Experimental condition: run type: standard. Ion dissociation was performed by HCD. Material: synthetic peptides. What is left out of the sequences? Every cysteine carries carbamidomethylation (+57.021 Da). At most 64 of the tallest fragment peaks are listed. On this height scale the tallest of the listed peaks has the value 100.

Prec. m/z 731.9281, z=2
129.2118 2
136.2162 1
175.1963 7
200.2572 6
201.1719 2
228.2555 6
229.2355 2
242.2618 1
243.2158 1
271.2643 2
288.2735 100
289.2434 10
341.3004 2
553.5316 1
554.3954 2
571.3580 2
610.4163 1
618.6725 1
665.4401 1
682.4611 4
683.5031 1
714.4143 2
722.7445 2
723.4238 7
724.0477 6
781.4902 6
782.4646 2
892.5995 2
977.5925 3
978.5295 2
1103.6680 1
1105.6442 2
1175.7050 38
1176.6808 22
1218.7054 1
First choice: NIIQGRPLPADLR
P(correct): 0.60
What each peak is: 723.42: p-NH3++ | 1218.71: y11-NH3